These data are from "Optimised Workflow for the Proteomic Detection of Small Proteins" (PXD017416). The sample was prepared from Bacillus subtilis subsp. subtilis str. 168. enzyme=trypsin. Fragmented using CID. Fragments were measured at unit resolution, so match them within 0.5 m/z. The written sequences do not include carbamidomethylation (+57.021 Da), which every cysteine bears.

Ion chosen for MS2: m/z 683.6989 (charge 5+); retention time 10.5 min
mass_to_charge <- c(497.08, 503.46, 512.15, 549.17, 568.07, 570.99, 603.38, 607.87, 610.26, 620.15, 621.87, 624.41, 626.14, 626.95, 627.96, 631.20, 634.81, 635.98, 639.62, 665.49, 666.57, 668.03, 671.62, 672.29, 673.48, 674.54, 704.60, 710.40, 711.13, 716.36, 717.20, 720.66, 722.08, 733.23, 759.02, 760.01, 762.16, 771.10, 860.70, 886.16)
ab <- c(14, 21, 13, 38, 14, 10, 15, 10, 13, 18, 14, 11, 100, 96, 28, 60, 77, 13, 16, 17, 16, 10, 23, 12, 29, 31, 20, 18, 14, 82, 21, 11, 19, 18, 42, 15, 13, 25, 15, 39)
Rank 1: MDYRRDGQNDQHQTEPSHTEQQNTENQK
Est. probability: 0.90
Modified residues: none | Elemental formula: C135H208N48O55S | Calculated monoisotopic mass: 3413.4675 Da | Precursor error: -2.8 ppm | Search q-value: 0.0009 | Protein: Serine protease Do-like HtrB (htrB, Q9R9I1) | Protein positions: 1-28 | Protein's organism: Bacillus subtilis | Measured neutral mass: 3413.458 Da | Stretches of unproven order: M1-H12, T14-Q22, N23-K28
Peak annotations:
ion	m/z
y6	733.23
b12(2+)	759.02
y15(2+)	886.16